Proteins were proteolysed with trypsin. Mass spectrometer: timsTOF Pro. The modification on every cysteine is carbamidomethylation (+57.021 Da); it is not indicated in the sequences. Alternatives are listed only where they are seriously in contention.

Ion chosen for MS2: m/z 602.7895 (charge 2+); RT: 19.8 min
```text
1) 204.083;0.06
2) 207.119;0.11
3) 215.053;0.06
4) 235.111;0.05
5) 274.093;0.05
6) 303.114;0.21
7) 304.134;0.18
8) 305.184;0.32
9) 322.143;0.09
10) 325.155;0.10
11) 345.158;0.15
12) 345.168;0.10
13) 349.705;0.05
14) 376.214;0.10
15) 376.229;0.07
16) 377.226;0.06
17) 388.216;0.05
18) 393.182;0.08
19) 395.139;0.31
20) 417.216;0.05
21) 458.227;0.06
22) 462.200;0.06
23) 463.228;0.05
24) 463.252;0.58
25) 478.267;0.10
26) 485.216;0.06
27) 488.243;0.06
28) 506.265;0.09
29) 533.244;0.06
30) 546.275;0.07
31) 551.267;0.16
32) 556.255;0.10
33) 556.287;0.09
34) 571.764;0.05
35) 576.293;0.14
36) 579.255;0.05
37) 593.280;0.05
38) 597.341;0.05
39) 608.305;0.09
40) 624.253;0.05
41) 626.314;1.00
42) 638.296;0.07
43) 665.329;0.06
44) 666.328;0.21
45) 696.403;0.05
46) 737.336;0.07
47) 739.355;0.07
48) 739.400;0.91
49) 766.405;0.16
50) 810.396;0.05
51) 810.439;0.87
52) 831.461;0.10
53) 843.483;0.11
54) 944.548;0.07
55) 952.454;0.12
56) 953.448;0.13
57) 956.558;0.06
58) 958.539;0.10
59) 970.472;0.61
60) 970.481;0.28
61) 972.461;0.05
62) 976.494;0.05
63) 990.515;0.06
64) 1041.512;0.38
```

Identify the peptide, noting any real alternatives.
YACALYSAASK
Confidence: secure, 99%

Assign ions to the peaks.
y(6) = 626.314, y(7) = 739.400, y(8) = 810.439, y(9) = 970.472, y(5) = 463.252, y(10) = 1041.512, y(3) = 305.184, b(3) = 395.139, internal-ACA = 303.114, a(5) = 551.267, internal-CAL = 345.158, y(9)-NH3 = 953.448, y(9)-H2O = 952.454, y(4) = 376.214, internal-YSA = 322.143, y(6)-H2O = 608.305, b(2) = 235.111, b(5) = 579.255

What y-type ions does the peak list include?
y3, y4, y5, y6, y7, y8, y9 and y10.

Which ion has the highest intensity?
m/z 626.314 is identified as y(6), representing the last 6 residues (YSAASK), charge 1+.

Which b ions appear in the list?
b2, b3 and b5.